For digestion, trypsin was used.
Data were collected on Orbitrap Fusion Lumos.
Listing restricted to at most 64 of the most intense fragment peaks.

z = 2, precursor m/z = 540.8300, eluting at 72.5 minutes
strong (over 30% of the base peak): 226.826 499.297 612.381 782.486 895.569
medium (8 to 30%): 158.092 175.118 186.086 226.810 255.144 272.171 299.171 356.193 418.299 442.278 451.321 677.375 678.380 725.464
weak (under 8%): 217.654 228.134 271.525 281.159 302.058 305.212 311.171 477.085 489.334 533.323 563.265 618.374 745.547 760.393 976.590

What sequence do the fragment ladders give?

For precursor m/z 540.8300 and charge 2+: neutral mass 1079.645 Da.

For the y series, read from the C-terminus and start from water plus a proton (19.018):
y1 175.118: +156.100 = R
y2 272.171: +97.053 = P
y4 442.278: +170.107 = maybe A + V, or G + L/I; order not shown
y5 499.297: +57.019 = G
y6 612.381: +113.084 = L/I
y7 725.464: +113.083 = L/I
y8 782.486: +57.022 = G
y9 895.569: +113.083 = L/I
Spacing between the final y ion and MH+: 185.08 = maybe A + N, or G + Q; order not shown

b series read N-terminus first; origin at a proton (1.007):
b2 186.086: +185.079 = maybe A + N, or G + Q; order not shown
b3 299.171: +113.085 = L/I
b4 356.193: +57.022 = G

Result: [gap 185.079]LGLLG[gap 170.107]PR, incomplete where a mass is shown. Any L could be I.

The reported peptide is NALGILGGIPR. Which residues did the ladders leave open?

The gap of 185.079 is NA, calculated 185.080.
The gap of 170.107 is GI, calculated 170.106.
The whole peptide comes to 1079.645 Da, against 1079.645 measured.

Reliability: 99%
What each peak is:
  175.12 y1 +R
  272.17 y2 +P
  442.28 y4 +GI
  499.30 y5 +G
  612.38 y6 +L
  725.46 y7 +I
  782.49 y8 +G
  895.57 y9 +L
  186.09 b2 +NA
  299.17 b3 +L
  356.19 b4 +G
  255.14 y2-NH3
  281.16 b3-H2O
  158.09 a2
  228.13 LGG internal